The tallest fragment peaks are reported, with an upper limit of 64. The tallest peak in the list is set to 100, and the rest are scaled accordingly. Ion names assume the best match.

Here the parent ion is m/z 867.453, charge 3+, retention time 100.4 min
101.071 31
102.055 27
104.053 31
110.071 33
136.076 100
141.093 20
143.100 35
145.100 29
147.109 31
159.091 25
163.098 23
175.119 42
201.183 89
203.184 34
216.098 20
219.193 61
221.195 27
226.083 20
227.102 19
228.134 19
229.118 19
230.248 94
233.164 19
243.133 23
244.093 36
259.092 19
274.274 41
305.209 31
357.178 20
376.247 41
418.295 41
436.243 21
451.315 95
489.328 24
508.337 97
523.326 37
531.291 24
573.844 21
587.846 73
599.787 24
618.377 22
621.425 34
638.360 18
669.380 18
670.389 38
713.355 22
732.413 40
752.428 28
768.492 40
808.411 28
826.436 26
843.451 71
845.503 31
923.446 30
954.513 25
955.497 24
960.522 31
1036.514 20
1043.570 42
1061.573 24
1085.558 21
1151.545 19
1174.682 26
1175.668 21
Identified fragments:
mz,ion
175.119,y1+ +R
843.451,y7+
1043.570,y9+ +SL
713.355,b4+
826.436,b5+ +I
955.497,b6+ +E
102.055,imm E
104.053,imm M
136.076,imm Y
What it could be:
- [iTRAQ8plex]-GMYGIENEVFLSLPC[Carbamidomethyl]ILNAR [good]
Elemental formula: C109[13C]7H186N29[15N]O33S2; Calculated mass: 2599.3445 Da; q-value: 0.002; Protein match: L-lactate dehydrogenase B chain (LDHB, P07195); Protein's organism: Homo sapiens; Neutral mass: 2599.337 Da
Probable second peptide in the scan: [iTRAQ8plex]-AIENIDTLTNLESLFLGK[iTRAQ8plex]/3 at m/z 867.17, with y1+ 451.315, y2+ 508.337, b3+ 618.377, y3+ 621.425, y4+ 768.492, b5+ 845.503, b7+ 1061.573

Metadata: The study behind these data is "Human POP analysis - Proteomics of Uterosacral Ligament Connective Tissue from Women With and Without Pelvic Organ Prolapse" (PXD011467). The sample comes from Homo sapiens. Enzymatic digestion was performed using trypsin. The peptides were measured on Q Exactive.